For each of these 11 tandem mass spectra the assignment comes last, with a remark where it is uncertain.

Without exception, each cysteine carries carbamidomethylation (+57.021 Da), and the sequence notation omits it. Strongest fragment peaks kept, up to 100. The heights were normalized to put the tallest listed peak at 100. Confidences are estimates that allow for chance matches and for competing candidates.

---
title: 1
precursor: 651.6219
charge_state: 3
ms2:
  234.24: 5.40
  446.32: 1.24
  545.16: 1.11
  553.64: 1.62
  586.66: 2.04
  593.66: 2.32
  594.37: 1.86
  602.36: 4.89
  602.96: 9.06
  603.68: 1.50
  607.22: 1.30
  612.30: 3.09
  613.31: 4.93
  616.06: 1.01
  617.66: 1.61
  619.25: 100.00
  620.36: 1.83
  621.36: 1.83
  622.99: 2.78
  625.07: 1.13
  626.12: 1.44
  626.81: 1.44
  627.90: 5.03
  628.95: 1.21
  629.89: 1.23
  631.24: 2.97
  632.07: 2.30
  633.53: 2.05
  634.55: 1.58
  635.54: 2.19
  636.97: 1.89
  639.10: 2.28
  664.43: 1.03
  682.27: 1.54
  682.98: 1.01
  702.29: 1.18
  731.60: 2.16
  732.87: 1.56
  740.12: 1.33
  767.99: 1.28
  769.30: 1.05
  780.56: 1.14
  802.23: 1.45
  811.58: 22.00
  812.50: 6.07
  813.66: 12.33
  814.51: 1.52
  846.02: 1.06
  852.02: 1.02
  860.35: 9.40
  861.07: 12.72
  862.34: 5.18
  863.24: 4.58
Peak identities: 234.24 y2, 731.60 y12(2+), 862.34 y14(2+), 860.35 b14(2+), 602.96 b15(3+), 813.66 y14-H3PO4(2+), 811.58 b14-H3PO4(2+), 619.25 prec-H3PO4(3+)
Candidates: {"TKFDFELSDS(+79.97)EKPDSK": "50%", "TKFDFELS(+79.97)DSEKPDSK": "45%"}
The doubt is over which residue is modified.

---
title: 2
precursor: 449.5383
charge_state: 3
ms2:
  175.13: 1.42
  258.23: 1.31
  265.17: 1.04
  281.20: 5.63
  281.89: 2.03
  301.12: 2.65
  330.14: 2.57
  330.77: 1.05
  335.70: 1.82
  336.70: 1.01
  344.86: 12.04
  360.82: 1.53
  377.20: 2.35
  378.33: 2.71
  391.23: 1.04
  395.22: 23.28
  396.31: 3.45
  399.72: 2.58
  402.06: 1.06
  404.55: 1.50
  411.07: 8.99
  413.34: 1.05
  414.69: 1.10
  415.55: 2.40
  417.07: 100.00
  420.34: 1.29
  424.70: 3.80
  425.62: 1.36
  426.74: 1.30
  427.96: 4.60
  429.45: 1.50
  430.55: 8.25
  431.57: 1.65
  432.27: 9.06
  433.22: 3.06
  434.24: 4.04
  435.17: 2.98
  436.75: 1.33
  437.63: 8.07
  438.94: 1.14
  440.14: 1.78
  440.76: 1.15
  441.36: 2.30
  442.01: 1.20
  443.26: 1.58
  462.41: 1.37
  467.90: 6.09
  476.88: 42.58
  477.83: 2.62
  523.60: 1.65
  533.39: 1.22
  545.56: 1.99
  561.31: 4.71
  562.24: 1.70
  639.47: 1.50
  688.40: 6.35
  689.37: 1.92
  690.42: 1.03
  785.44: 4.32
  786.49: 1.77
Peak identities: 688.40 y5, 344.86 y5(2+), 476.88 y7(2+), 395.22 b3, 377.20 b3-H2O, 561.31 b5-H3PO4, 281.20 b5-H3PO4(2+), 434.24 b7-H2O(2+), 417.07 prec-H3PO4(3+), 396.31 b3 iso1, 562.24 b5-H3PO4 iso1, 689.37 y5 iso1
Candidates: {"TRHPS(+79.97)PETWR": "95%"}
Error: +0.2 ppm | Backbone bonds with an ion: 2 of 9 | Residues the ladder does not order: T1-H3, P4-S5, P6-R10

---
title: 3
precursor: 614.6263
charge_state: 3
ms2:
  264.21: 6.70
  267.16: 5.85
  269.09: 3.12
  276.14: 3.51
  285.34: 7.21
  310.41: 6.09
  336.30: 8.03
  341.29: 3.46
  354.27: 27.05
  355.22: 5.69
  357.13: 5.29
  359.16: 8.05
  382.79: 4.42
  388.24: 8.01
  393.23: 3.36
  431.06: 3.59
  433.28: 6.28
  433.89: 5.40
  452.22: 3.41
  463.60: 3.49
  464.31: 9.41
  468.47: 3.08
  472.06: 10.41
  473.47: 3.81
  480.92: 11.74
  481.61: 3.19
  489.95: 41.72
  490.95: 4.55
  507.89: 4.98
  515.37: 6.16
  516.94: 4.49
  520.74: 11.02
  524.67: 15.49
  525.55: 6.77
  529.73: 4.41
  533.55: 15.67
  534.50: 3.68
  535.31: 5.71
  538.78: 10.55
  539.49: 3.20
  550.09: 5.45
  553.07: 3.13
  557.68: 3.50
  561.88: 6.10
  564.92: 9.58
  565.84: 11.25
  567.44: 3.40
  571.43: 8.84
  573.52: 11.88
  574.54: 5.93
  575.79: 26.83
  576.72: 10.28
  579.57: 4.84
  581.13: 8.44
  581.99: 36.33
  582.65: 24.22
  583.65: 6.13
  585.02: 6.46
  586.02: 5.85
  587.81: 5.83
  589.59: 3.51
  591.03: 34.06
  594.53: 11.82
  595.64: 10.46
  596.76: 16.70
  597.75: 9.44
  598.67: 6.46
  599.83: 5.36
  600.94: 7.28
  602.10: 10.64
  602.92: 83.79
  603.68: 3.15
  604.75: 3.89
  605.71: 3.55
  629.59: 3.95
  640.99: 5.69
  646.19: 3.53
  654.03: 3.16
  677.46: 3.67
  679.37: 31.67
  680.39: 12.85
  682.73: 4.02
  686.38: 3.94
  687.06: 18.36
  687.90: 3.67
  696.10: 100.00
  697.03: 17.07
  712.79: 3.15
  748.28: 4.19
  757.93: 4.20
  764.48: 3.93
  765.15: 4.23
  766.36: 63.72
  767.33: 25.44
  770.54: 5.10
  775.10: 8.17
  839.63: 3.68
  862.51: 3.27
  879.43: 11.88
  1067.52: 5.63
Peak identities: 276.14 y2, 464.31 y4, 535.31 y5, 679.37 y7, 766.36 y8, 879.43 y9, 1067.52 y11, 696.10 y14(2+), 285.34 b2, 452.22 b3, 388.24 b6(2+), 538.78 b9(2+), 687.06 y14-H2O(2+), 354.27 b3-H3PO4, 677.46 b6-H3PO4, 764.48 b7-H3PO4, 433.28 b8-H3PO4(2+), 489.95 b9-H3PO4(2+), 573.52 b10-H2O(2+), 561.88 b11-H3PO4(2+), 640.99 b13-H3PO4(2+), 533.55 b10-H3PO4(2+) or b16-H3PO4(3+), 581.99 prec-H3PO4(3+), 355.22 b3-H3PO4 iso1, 680.39 y7 iso1, 767.33 y8 iso1
Candidates: {"RKS(+79.97)PPESTLSGSATSEK": "98%"}
Error: +0.2 ppm | Backbone bonds with an ion: 9 of 16 | Residues the ladder does not order: R1-K2, P4-E6, S7-T8, G11-S12, T14-S15, E16-K17

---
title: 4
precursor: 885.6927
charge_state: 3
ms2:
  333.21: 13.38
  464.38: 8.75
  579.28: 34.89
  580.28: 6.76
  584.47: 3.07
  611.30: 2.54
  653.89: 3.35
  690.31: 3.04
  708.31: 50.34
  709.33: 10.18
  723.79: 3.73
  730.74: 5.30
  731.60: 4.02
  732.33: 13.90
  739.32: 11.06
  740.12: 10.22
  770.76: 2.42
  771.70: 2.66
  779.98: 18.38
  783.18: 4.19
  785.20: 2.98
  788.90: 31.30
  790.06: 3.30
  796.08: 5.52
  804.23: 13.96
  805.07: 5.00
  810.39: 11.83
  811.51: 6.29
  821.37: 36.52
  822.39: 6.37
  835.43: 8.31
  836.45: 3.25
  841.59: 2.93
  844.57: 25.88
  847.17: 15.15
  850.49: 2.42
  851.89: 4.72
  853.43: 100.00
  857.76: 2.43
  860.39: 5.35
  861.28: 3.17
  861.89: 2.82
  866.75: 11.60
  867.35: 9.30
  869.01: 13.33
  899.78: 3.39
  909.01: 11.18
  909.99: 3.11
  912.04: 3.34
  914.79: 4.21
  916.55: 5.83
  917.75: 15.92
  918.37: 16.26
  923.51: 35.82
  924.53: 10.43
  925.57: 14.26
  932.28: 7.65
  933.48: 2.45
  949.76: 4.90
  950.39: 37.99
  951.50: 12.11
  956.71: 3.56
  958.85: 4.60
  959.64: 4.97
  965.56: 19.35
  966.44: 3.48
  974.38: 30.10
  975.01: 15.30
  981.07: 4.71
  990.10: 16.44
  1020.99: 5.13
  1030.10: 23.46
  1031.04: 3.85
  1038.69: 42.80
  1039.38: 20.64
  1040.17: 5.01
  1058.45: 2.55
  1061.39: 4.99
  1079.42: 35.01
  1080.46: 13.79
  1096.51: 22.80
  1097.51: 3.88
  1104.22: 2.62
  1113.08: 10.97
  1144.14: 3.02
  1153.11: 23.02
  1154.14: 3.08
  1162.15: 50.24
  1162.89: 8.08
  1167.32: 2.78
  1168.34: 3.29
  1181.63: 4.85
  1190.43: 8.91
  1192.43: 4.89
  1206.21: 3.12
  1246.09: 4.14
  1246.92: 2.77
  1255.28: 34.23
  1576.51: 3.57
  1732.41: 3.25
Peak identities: 333.21 y3, 464.38 y4, 579.28 y5, 708.31 y6, 821.37 y7, 950.39 y8, 1079.42 y9, 866.75 y14(2+), 958.85 y16(2+), 611.30 b5, 739.32 b6, 810.39 b7, 732.33 b12(2+), 1576.51 b13, 788.90 b13(2+), 917.75 b15(2+), 974.38 b16(2+), 1038.69 b17(2+), 1096.51 b18(2+), 1162.15 b19(2+), 1190.43 b20(2+), 1255.28 b21(2+), 690.31 y6-H2O, 1061.39 y9-H2O, 779.98 b13-H2O(2+), 844.57 b14-H2O(2+), 869.01 b15-H3PO4(2+), 909.01 b15-H2O(2+), 925.57 b16-H3PO4(2+), 965.56 b16-H2O(2+), 990.10 b17-H3PO4(2+), 1030.10 b17-H2O(2+), 1113.08 b19-H3PO4(2+), 1206.21 b21-H3PO4(2+), 804.23 b14-H3PO4(2+) or y7-NH3, 923.51 y15(2+) or b8, 1153.11 b19-H2O(2+) or y20-H3PO4(2+), 580.28 y5 iso1, 709.33 y6 iso1, 811.51 b7 iso1, 822.39 y7 iso1, 951.50 y8 iso1, 1080.46 y9 iso1
Candidates: {"DHQETQALDET(+79.97)DLEELEDMGEK": "99%"}
Error: -0.6 ppm | Backbone bonds with an ion: 14 of 21 | Residues the ladder does not order: D1-T5, D9-D12

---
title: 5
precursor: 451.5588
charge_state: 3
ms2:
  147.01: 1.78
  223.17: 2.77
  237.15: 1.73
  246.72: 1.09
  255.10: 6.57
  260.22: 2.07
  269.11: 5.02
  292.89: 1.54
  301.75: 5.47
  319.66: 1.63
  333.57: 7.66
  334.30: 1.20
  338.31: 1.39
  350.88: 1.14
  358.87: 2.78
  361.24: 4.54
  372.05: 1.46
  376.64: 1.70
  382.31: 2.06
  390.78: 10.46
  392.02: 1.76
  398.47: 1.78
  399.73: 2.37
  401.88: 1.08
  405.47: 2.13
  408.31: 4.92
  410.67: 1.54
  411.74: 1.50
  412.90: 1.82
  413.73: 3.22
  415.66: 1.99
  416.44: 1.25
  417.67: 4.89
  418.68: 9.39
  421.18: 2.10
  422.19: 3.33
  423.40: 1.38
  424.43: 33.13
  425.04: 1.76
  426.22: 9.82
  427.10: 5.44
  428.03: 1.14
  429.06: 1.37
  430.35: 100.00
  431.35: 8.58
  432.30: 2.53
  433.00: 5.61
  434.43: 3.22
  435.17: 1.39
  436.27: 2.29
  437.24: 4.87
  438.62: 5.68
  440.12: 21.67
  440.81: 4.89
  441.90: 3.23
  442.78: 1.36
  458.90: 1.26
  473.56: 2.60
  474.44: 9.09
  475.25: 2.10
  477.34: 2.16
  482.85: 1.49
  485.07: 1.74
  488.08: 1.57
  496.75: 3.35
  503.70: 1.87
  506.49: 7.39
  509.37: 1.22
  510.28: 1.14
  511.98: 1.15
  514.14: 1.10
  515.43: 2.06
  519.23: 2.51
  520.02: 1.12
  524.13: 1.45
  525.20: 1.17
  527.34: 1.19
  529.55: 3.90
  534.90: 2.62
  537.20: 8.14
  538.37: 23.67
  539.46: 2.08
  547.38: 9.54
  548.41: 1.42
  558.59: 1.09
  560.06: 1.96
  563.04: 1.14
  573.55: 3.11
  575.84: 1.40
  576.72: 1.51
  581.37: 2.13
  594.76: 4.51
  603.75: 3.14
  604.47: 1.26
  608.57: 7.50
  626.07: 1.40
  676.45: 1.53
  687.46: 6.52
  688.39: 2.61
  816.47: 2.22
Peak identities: 260.22 y2, 361.24 y3, 474.44 y4, 573.55 y5, 687.46 y6, 816.47 y7, 477.34 y8(2+), 534.90 y9(2+), 537.20 b4, 390.78 b6(2+), 440.12 b7(2+), 496.75 b8(2+), 547.38 b9(2+), 519.23 b4-H2O, 538.37 b9-H2O(2+), 475.25 y4 iso1, 688.39 y6 iso1
Candidates: {"HM(+15.99)DHENVITIK": "99%"}
Error: -0.6 ppm | Backbone bonds with an ion: 8 of 10 | Residues the ladder does not order: H1-M2, I10-K11

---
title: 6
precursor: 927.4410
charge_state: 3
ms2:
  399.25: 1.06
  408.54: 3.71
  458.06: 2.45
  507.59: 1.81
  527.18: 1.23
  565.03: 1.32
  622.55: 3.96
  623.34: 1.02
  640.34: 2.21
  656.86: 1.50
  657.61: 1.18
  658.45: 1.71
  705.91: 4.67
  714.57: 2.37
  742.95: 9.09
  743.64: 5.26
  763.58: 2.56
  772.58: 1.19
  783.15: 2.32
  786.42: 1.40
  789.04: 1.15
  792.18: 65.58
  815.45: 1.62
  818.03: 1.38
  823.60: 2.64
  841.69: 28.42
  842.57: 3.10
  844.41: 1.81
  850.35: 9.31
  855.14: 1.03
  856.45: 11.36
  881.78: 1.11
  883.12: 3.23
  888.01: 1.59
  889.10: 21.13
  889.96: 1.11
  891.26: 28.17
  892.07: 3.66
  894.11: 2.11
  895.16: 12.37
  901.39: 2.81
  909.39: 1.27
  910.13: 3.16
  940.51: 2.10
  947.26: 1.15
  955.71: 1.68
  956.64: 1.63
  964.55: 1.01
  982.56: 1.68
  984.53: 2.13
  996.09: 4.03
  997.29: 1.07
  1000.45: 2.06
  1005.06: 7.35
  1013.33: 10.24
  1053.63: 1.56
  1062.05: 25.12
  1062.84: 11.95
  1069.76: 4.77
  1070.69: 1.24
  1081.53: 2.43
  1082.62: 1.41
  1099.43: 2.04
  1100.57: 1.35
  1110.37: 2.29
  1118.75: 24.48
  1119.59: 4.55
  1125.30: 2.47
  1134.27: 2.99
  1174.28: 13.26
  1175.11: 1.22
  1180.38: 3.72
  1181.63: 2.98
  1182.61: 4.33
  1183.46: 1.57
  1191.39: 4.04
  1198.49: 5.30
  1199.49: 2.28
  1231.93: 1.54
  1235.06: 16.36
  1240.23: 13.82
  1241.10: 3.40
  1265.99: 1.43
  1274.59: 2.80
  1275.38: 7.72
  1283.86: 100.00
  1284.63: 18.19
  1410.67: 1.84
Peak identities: 622.55 y11(2+), 705.91 y12(2+), 763.58 y13(2+), 792.18 y14(2+), 841.69 y15(2+), 891.26 y16(2+), 940.51 y17(2+), 1005.06 y18(2+), 1062.05 y19(2+), 1182.61 y21(2+), 1240.23 y22(2+), 1283.86 y23(2+), 856.45 y23(3+), 901.39 b8, 1000.45 b9, 1099.43 b10, 1198.49 b11, 714.57 y13-H3PO4(2+), 742.95 y14-H3PO4(2+), 1069.76 y20-H3PO4(2+), 1235.06 y23-H3PO4(2+), 640.34 b6-H2O, 1081.53 b10-H2O, 1181.63 b11-NH3, 1013.33 y19-H3PO4(2+) or y9, 1118.75 y20(2+) or b21-H2O(2+), 895.16 prec-H3PO4(3+), 1082.62 b10-H2O iso1, 1100.57 b10 iso1, 1199.49 b11 iso1
Candidates: {"TLSDQLNEVVVGDS(+79.97)DDVVSSNVRPR": "90%"}
Error: -0.5 ppm | Backbone bonds with an ion: 12 of 24 | Residues the ladder does not order: T1-L2, Q5-L6, D15-R25

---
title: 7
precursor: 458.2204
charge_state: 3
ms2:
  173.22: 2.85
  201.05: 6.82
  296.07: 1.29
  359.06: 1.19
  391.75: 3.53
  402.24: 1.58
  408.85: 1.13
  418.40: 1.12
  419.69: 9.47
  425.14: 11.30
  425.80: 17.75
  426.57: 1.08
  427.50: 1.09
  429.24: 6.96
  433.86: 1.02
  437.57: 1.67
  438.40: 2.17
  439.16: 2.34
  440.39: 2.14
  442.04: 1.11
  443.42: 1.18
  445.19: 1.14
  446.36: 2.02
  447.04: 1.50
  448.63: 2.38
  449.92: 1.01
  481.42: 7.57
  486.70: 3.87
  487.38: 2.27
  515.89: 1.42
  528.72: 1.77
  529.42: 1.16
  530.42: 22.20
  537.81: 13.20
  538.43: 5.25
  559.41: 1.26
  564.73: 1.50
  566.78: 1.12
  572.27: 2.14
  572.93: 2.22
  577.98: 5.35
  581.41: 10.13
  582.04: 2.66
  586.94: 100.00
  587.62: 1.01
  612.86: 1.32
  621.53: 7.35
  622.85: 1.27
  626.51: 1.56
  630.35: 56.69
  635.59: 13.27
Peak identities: 486.70 y8(2+), 530.42 y9(2+), 586.94 y10(2+), 630.35 y11(2+), 201.05 b2, 481.42 y9-H3PO4(2+), 537.81 y10-H3PO4(2+), 581.41 y11-H3PO4(2+), 425.80 prec-H3PO4(3+)
Candidates: {"ISLSANRT(+79.97)STDK": "55%", "ISLSANRTST(+79.97)DK": "25%", "ISLSANRTS(+79.97)TDK": "15%"}
The doubt is over which residue is modified.

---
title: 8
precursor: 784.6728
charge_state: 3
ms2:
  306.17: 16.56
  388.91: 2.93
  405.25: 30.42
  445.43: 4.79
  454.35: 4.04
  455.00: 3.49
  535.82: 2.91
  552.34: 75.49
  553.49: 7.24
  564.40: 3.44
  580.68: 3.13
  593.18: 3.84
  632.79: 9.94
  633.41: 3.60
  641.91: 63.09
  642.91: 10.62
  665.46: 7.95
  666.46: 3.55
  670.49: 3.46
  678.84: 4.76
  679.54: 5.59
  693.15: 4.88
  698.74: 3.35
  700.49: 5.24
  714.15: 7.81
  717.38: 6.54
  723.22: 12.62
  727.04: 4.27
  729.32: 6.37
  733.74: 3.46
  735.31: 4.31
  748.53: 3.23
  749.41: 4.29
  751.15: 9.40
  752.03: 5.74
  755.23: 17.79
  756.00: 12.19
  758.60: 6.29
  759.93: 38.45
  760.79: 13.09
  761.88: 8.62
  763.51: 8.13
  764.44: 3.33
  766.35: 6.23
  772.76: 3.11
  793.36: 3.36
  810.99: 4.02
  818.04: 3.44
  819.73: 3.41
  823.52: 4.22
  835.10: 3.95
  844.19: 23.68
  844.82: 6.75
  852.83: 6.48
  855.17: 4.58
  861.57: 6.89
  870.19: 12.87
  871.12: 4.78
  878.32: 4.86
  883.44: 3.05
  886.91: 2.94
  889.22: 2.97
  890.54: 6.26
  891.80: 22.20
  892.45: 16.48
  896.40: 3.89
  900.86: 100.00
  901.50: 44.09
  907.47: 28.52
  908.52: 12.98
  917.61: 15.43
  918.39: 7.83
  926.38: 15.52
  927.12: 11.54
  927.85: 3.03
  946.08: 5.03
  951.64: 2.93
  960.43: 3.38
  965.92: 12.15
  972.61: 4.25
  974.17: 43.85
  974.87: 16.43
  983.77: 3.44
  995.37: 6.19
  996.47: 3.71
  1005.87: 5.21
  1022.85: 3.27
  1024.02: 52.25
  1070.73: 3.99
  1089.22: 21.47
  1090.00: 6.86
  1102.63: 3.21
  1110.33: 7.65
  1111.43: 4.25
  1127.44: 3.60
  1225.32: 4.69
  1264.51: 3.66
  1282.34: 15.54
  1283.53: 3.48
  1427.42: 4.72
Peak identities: 306.17 y2, 405.25 y3, 552.34 y4, 665.46 y5, 907.47 y7, 896.40 b7, 995.37 b8, 1110.33 b9, 1282.34 b11, 641.91 b11(2+), 723.22 b12(2+), 844.19 b14(2+), 900.86 b15(2+), 974.17 b16(2+), 1024.02 b17(2+), 878.32 b7-H2O, 1264.51 b11-H2O, 632.79 b11-H2O(2+), 891.80 b15-H2O(2+), 553.49 y4 iso1, 666.46 y5 iso1, 908.52 y7 iso1, 996.47 b8 iso1, 1111.43 b9 iso1, 1283.53 b11 iso1
Candidates: {"(+42.01)-MES(+79.97)PKSNVDDGYQNIFVMR": "90%", "(+42.01)-MESPKS(+79.97)NVDDGYQNIFVMR": "5%"}
The doubt is over which residue is modified.
Error: +0.1 ppm | Backbone bonds with an ion: 9 of 18 | Residues the ladder does not order: M1-N7, D10-G11, Q13-N14, M18-R19

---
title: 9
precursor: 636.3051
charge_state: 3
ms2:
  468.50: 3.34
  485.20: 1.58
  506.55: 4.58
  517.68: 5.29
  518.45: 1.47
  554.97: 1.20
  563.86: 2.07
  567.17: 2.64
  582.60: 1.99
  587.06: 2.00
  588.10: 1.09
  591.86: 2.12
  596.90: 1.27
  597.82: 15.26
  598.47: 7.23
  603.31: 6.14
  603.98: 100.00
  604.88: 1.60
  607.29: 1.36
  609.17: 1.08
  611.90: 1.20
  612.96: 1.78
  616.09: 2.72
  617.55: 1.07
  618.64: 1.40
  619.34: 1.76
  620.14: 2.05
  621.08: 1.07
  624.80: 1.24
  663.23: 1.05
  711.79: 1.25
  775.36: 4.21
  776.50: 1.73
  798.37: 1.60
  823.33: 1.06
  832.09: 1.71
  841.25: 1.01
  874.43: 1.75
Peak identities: 775.36 y7, 506.55 y9(2+), 468.50 b8-H3PO4(2+), 603.98 prec-H3PO4(3+), 776.50 y7 iso1
Candidates: {"SLRKS(+79.97)EDHVENNLSAK": "70%", "S(+79.97)LRKSEDHVENNLSAK": "15%"}
The doubt is over which residue is modified.

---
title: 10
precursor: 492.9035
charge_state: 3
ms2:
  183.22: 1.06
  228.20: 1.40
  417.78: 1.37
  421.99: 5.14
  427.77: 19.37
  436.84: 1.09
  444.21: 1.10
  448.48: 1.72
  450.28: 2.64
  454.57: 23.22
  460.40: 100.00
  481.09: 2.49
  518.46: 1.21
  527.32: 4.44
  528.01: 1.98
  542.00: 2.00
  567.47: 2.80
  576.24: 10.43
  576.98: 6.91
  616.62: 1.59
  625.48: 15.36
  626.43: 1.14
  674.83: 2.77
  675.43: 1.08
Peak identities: 625.48 y10(2+), 674.83 y11(2+), 450.28 y11(3+), 427.77 y7-H2O(2+), 576.24 y10-H3PO4(2+), 481.09 b9-H3PO4(2+), 460.40 prec-H3PO4(3+)
Candidates: {"KVPS(+79.97)LSSLS(+79.97)SRR": "25%", "KVPS(+79.97)LSSLSS(+79.97)RR": "25%", "KVPS(+79.97)LS(+79.97)SLSSRR": "20%", "KVPS(+79.97)LSS(+79.97)LSSRR": "15%"}
The doubt is over which residue is modified.

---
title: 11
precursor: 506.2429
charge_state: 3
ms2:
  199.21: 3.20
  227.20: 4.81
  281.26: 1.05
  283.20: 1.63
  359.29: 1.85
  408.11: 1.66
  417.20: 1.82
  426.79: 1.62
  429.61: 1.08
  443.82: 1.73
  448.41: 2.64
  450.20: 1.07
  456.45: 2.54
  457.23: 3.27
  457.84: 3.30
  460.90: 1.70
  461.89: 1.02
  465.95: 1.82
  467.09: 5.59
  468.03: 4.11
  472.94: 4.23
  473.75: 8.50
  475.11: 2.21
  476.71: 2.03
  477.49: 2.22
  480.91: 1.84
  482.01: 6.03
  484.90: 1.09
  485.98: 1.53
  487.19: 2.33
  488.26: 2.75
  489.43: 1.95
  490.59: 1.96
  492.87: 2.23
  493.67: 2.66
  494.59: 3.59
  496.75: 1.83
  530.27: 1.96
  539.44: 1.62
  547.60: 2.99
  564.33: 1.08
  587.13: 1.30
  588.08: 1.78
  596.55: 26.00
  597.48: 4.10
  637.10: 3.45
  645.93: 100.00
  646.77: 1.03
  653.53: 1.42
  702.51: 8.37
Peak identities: 596.55 y9(2+), 645.93 y10(2+), 702.51 y11(2+), 227.20 b2, 199.21 a2, 473.75 prec-H3PO4(3+)
Candidates: {"LLVNEDEHPS(+79.97)KR": "99%"}
Error: -0.9 ppm | Backbone bonds with an ion: 3 of 11 | Residues the ladder does not order: N4-R12

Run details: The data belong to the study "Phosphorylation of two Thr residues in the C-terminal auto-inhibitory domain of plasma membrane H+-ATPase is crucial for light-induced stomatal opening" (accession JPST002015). Sample from Arabidopsis thaliana. Proteins were cut into peptides with trypsin. Instrument | LTQ Orbitrap. Expect fragment mass errors of up to 0.5 m/z.